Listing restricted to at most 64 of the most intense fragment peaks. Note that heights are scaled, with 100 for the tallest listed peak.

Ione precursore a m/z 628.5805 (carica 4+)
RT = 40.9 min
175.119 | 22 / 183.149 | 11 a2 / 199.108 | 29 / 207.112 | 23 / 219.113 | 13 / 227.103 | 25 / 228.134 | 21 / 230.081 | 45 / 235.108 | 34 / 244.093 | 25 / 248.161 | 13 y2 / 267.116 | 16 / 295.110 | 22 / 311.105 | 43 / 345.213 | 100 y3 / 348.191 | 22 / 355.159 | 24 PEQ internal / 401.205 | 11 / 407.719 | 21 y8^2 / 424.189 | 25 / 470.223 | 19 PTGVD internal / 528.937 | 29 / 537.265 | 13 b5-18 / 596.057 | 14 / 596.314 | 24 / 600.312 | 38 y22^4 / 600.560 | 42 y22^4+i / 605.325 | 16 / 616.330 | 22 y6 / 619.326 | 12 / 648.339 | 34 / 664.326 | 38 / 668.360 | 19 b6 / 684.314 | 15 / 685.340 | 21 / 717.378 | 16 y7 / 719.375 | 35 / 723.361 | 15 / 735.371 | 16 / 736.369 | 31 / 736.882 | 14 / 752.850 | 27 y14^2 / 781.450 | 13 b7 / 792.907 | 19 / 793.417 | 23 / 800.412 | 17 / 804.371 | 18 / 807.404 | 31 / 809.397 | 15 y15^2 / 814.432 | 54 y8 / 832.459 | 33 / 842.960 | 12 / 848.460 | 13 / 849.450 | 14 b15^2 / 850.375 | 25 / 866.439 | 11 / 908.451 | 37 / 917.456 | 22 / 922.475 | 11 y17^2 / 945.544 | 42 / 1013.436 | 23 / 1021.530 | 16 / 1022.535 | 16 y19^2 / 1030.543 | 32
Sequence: IPEQSIILLHAC(cam)AHNPTGVDPTK
Reliability: 99%
Chemical formula: C110H179N31O34S | Calculated monoisotopic mass: 2510.2951 Da | Matched intensity: 32% | Bonds covered: 11 of 22 | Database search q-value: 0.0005 | Species: Psylliodes chrysocephalus | Neutral mass: 2510.293 Da | Order taken from the database: P2-Q4, S5-I6, H10-N15, G18-D20, T22-K23
Probable second peptide in the scan: YM(ox)ILAPATMTK [z=2] - b2 311.105, b3 424.189, y6 648.339, y7 719.375, y8 832.459, y9 945.544

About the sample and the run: The sample derives from Psylliodes chrysocephalus. The digest was prepared with trypsin. The peptide ions were fragmented by HCD; the mass spectrometer was Q Exactive.